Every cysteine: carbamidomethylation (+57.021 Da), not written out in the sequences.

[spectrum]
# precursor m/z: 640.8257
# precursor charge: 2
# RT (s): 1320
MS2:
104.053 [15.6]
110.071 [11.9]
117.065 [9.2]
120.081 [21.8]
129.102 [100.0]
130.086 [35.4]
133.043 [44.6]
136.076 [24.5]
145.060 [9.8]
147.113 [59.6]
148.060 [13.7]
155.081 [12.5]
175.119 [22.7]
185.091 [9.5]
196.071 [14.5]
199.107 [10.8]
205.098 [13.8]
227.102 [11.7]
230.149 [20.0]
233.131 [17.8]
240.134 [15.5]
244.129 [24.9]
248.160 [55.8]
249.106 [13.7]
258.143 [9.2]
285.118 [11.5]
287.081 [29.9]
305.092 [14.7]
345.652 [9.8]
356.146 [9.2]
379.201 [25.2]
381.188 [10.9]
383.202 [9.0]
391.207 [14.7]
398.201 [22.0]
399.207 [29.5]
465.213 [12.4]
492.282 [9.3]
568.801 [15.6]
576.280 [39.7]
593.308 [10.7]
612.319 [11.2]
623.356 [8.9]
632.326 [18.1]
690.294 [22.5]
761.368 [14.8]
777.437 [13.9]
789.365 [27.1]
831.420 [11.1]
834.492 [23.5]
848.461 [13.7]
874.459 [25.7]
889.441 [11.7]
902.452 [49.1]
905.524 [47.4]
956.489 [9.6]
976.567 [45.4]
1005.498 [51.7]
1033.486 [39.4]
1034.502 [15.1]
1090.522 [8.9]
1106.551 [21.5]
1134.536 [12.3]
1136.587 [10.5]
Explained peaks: 104.05 immonium M | 117.07 a2 | 129.10 y1-H2O | 130.09 y1-NH3 | 133.04 immonium C(cam) | 145.06 b2 | 147.11 y1 | 230.15 y2-H2O | 248.16 y2 | 287.08 b3-H2O | 305.09 b3 | 345.65 b7++ | 379.20 y3 | 492.28 y4 | 568.80 y10++ | 612.32 y11++ | 690.29 b7 | 761.37 a8 | 789.37 b8 | 834.49 y7 | 874.46 a9 | 902.45 b9 | 905.52 y8 | 976.57 y9 | 1005.50 a10 | 1033.49 b10 | 1106.55 a11 | 1134.54 b11 | 1136.59 y10
Sequence: GSCAASRVLMTK, probability 0.99
Modifications: only the fixed ones | Elemental formula: C51H93N17O17S2 | Calculated monoisotopic mass: 1279.6377 Da | Precursor error: -0.6 ppm | Share of listed intensity explained: 62% | Bonds covered: 10 of 11 | Precursor neutral mass: 1279.637 Da | Stretches of unproven order: S6-R7

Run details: Sample conditions: run type: standard. The fragments were produced by HCD. The peptides are synthetic standards.